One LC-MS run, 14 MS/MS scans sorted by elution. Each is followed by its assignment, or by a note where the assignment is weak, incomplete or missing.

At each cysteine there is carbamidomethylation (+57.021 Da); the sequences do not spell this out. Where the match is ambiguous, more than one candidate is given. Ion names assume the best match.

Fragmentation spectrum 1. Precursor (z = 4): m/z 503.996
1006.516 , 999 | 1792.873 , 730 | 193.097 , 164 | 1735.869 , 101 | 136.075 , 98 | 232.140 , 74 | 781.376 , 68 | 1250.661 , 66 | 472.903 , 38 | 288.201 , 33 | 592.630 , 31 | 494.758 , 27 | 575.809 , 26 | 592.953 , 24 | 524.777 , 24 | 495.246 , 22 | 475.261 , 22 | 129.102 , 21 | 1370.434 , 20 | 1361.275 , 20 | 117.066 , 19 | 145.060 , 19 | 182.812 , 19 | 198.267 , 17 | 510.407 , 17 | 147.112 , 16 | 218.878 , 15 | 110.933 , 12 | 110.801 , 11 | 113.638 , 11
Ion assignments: no assignments
Proposed peptide: no confident match
Measured neutral mass: 2011.955 Da

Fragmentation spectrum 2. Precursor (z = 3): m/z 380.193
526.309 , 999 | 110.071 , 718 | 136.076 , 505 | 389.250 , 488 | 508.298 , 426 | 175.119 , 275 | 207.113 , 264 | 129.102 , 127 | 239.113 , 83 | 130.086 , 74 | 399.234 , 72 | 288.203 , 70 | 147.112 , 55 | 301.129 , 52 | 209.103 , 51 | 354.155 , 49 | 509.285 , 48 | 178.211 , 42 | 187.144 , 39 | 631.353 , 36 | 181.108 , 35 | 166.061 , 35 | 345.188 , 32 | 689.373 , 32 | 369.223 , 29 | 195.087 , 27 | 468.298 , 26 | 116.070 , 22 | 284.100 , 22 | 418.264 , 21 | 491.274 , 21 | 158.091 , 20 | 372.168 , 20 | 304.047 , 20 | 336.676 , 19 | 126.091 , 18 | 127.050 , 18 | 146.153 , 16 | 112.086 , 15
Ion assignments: no assignments
Proposed peptide: unknown
Measured neutral mass: 1137.557 Da

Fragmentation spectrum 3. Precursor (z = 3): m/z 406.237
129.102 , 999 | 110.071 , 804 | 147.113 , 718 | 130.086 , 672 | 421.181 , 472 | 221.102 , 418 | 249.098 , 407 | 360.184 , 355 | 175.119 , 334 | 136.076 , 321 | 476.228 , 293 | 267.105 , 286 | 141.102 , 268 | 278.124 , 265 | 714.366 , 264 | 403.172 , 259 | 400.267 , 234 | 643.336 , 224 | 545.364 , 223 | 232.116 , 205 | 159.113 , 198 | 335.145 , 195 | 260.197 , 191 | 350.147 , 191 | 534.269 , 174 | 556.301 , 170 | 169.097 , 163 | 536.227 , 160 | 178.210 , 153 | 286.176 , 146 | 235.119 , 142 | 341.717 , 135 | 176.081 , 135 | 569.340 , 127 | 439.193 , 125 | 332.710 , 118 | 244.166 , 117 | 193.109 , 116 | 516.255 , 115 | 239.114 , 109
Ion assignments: no assignments
Proposed peptide: none found
Measured neutral mass: 1215.689 Da

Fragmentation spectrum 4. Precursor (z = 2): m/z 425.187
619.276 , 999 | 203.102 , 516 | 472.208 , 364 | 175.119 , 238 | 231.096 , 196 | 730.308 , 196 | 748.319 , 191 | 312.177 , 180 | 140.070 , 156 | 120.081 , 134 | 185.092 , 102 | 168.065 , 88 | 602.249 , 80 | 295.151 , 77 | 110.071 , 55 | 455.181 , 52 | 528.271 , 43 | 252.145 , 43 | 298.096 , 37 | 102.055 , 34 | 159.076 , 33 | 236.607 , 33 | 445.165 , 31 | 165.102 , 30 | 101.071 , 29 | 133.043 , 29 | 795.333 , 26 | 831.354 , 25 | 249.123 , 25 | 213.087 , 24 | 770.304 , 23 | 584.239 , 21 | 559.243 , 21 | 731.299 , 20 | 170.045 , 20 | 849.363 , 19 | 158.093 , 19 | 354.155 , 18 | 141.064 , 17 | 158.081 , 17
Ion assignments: no assignments
Proposed peptide: unidentified
Measured neutral mass: 848.359 Da

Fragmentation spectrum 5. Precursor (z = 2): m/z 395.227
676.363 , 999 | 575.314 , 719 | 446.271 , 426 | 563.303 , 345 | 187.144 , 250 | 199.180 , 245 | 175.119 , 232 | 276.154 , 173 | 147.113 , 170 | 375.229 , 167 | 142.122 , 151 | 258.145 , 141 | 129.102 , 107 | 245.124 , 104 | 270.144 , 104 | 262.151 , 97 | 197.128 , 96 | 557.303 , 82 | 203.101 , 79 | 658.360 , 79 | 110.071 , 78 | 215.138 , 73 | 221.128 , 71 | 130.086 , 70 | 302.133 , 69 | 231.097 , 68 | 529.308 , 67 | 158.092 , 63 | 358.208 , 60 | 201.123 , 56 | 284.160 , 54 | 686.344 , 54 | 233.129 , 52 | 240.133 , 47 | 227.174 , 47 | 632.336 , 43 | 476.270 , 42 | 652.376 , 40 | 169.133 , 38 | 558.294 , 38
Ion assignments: 175.119 = y(1) +R | 262.151 = y(2) +S | 446.271 = y(4) +AL | 575.314 = y(5) +E | 676.363 = y(6) +T | 215.138 = b(2) +IT | 158.092 = y(1)-17 | 245.124 = y(2)-17 | 358.208 = y(3)-17 | 557.303 = y(5)-18 | 197.128 = b(2)-18 | 187.144 = a(2) | 201.123 = internal-LS | 203.101 = internal-TE-28 | 231.097 = internal-TE | 302.133 = internal-TEA
Proposed peptide: ITEALSR 95%
PTMs: none
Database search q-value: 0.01
Measured neutral mass: 788.439 Da

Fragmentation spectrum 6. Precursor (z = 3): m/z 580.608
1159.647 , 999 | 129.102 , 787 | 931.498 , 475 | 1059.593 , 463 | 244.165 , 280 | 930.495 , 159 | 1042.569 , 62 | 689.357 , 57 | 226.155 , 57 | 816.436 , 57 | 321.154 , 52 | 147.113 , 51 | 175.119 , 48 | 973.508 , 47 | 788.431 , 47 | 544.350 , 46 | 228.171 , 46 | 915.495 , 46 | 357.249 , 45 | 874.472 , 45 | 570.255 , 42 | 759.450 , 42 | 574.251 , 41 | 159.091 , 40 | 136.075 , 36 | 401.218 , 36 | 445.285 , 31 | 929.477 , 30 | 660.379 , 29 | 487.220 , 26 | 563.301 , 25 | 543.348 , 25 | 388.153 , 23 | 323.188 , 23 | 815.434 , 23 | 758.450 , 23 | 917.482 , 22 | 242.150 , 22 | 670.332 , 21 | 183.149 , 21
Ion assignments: no assignments
Proposed peptide: not identified
Measured neutral mass: 1738.802 Da

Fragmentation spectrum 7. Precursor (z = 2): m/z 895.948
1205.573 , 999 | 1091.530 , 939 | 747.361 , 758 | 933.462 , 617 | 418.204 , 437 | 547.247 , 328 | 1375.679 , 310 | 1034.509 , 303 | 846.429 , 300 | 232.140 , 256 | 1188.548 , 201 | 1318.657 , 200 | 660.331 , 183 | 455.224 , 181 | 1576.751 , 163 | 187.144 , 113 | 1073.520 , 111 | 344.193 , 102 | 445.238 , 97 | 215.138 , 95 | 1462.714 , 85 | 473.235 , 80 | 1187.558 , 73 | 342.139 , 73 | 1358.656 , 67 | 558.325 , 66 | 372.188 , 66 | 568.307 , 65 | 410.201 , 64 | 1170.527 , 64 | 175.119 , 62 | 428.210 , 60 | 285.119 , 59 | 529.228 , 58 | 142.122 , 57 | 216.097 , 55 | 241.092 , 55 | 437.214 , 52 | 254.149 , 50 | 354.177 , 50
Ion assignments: 175.119 = y(1) +R | 1034.509 = y(10) | 1091.530 = y(11) +G | 1318.657 = y(14) +GLG | 1073.520 = y(11)-18 | 216.097 = internal-GAS
Proposed peptide: MGRQGLGGASAAGRSMQR 55%
Measured neutral mass: 1789.881 Da

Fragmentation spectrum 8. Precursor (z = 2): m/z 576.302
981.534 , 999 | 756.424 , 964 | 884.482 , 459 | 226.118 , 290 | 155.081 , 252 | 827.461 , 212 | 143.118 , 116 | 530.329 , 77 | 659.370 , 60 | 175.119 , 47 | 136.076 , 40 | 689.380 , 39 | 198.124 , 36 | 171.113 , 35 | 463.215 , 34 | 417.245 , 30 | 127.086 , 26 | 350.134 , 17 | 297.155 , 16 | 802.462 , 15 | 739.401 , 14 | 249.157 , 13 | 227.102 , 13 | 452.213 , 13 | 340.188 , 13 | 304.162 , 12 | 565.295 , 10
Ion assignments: 802.462 = y(8) | 350.134 = b(3) +GEY | 463.215 = b(4) +I | 689.380 = b(6) +LL | 136.076 = immonium Y
Proposed peptide: GEYILLGGSDK 45%
Measured neutral mass: 1150.589 Da

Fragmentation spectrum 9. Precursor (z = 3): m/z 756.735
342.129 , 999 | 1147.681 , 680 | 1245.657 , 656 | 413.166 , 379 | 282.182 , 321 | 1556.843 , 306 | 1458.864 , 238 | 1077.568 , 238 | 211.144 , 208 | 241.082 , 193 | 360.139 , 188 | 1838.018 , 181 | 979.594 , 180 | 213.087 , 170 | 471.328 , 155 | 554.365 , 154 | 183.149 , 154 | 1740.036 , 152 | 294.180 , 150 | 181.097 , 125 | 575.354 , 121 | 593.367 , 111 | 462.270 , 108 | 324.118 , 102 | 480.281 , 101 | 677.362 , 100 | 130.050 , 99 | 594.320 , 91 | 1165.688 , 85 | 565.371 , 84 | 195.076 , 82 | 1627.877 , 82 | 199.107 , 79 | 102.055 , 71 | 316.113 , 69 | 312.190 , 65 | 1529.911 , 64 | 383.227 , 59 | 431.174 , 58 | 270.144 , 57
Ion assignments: no assignments
Proposed peptide: none found
Measured neutral mass: 2267.183 Da

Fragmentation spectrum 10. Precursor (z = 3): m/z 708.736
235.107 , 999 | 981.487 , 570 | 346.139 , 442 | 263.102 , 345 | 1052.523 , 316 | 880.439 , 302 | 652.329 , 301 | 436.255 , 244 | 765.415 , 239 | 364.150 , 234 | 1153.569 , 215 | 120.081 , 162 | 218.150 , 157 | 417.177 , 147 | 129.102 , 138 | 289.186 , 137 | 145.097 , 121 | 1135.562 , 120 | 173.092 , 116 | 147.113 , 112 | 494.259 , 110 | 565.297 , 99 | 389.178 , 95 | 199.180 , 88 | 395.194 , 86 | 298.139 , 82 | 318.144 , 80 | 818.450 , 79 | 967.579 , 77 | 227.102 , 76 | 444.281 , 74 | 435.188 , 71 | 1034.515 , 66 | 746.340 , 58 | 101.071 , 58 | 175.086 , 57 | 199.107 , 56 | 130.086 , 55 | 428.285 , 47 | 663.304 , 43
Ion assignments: no assignments
Proposed peptide: none found
Measured neutral mass: 2123.186 Da

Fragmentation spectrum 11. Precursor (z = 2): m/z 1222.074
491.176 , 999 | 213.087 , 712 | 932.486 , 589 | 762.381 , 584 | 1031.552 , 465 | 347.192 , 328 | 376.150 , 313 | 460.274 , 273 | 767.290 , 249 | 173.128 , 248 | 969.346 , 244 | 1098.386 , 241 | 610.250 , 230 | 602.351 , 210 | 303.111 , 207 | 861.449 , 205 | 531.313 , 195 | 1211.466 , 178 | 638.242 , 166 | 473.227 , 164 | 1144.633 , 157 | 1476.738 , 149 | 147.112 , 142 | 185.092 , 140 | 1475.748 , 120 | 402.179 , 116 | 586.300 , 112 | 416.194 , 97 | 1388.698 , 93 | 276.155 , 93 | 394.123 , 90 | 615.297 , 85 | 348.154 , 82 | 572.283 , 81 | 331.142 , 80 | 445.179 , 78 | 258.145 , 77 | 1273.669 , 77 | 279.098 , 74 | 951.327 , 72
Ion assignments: no assignments
Proposed peptide: no peptide assigned
Measured neutral mass: 2442.133 Da

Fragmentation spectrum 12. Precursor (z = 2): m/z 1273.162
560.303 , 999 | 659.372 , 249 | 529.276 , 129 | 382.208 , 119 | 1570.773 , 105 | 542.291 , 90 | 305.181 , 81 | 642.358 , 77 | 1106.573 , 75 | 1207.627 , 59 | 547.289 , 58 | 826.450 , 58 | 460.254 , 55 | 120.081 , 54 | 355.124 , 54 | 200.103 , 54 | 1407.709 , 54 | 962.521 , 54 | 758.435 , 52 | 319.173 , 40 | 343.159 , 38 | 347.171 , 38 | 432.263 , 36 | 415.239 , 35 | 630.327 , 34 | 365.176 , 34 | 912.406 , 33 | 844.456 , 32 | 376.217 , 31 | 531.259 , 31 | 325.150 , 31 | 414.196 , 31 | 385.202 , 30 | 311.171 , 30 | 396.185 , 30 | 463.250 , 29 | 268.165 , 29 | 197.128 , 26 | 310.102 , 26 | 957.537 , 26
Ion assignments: 305.181 = y(3) +SAK | 376.217 = y(4) +A | 463.250 = y(5) +S | 560.303 = y(6) +P | 659.372 = y(7) +V | 758.435 = y(8) +V | 962.521 = y(10) +GF | 1106.573 = y(12) +GS | 1207.627 = y(13) +T | 1407.709 = y(15) +AE | 1570.773 = y(16) +Y | 200.103 = b(3) +GAA | 347.171 = b(4) +F | 460.254 = b(5) +L | 547.289 = b(6) +S | 542.291 = y(6)-18 | 529.276 = b(6)-18 | 642.358 = b(7)-18 | 844.456 = b(9)-18 | 957.537 = b(10)-18 | 319.173 = a(4) | 197.128 = internal-VP | 343.159 = internal-PSAS | 414.196 = internal-PSASA | 120.081 = immonium F
Proposed peptide: GAAFLSITTIYAETGSGFVVPSASAK 99%
PTMs: none
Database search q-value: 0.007
Measured neutral mass: 2544.309 Da

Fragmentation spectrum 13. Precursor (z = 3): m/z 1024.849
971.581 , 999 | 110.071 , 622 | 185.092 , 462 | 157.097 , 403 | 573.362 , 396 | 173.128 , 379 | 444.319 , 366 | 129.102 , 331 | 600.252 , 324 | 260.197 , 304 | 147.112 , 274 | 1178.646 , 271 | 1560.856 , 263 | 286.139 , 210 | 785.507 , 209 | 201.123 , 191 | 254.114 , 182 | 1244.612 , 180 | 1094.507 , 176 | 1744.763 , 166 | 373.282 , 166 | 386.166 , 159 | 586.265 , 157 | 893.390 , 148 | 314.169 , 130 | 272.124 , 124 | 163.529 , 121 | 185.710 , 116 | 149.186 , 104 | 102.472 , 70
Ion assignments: 147.112 = y(1) +K | 260.197 = y(2) +L | 373.282 = y(3) +L | 444.319 = y(4) +A | 573.362 = y(5) +E | 785.507 = y(7) +VI | 971.581 = y(9) +GE | 1560.856 = y(15) | 201.123 = b(2) +LS | 129.102 = y(1)-18 | 173.128 = a(2) | 157.097 = internal-VG | 185.092 = internal-SP | 254.114 = internal-SPS-18 | 272.124 = internal-SPS | 286.139 = internal-VGE | 314.169 = internal-IEA | 386.166 = internal-PSSN | 110.071 = immonium H
Proposed peptide: LSPSSNGCMNTLHISSTNTVGEVIEALLK 90%
PTMs: only the fixed ones
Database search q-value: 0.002
Measured neutral mass: 3071.525 Da

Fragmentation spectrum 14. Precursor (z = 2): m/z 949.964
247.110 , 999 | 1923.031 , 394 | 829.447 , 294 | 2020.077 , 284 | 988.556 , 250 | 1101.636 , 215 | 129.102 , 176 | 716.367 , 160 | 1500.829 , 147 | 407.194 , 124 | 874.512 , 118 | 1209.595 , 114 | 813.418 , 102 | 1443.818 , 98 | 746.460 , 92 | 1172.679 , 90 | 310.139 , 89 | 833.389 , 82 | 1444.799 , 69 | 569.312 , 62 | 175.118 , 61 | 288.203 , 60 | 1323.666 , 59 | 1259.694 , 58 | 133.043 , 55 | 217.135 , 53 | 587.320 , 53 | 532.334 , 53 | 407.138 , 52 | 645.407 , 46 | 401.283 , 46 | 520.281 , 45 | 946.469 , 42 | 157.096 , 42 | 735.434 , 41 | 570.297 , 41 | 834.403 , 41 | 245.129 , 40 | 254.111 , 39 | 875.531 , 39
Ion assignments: no assignments
Proposed peptide: unidentified
Measured neutral mass: 1897.913 Da

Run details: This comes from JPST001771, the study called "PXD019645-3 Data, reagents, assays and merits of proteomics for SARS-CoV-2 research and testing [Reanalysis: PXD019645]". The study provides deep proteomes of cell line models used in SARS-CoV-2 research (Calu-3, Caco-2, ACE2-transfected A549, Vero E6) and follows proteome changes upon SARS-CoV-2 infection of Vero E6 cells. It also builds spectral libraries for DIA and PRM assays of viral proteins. Experimental condition: material: cells. The digesting enzyme was trypsin. The mass spectrometer was Orbitrap Fusion Lumos.